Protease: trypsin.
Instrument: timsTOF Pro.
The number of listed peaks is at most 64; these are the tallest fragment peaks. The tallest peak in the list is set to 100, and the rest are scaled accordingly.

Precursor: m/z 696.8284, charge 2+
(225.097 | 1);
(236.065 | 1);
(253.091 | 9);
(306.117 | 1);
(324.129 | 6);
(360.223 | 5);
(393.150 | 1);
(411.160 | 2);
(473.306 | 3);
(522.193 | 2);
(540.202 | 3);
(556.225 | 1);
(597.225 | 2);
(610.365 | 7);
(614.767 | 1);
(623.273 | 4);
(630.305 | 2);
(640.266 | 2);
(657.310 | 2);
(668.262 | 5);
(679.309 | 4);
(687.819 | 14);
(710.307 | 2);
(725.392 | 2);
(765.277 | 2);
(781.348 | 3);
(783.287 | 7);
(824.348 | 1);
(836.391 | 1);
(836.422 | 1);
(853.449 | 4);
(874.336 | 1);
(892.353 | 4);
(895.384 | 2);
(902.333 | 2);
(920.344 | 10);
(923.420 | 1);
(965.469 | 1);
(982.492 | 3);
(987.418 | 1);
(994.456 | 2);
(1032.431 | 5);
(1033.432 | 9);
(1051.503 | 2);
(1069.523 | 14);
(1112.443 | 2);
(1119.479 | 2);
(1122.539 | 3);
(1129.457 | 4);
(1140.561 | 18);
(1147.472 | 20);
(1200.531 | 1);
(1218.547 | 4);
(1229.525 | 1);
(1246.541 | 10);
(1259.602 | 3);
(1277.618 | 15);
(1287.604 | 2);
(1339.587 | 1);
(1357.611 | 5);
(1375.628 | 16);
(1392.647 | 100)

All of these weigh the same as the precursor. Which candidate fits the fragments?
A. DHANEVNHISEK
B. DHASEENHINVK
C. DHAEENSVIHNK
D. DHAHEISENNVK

Candidate B: DHASEENHINVK. b and y ion matches: 6 for A, 17 for B, 8 for C and 9 for D.

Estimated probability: 0.99
Interpreted peaks: {"a2": 225.097, "b2": 253.091, "b3-H2O": 306.117, "b3": 324.129, "y3": 360.223, "b4-H2O": 393.150, "b4": 411.160, "y4": 473.306, "b5-H2O": 522.193, "b5": 540.202, "y5": 610.365, "b11-H2O 2+": 614.767, "y11-H2O 2+": 630.305, "prec-H2O 2+": 687.819, "b7-H2O": 765.277, "b7": 783.287, "y7-NH3": 836.422, "y7": 853.449, "a8": 892.353, "b8-H2O": 902.333, "b8": 920.344, "y8-NH3": 965.469, "y8": 982.492, "b9": 1033.432, "y9-H2O": 1051.503, "y9": 1069.523, "a10": 1119.479, "b10-H2O": 1129.457, "y10": 1140.561, "b10": 1147.472, "a11": 1218.547, "b11": 1246.541, "y11-H2O": 1259.602, "y11": 1277.618, "prec": 1392.647}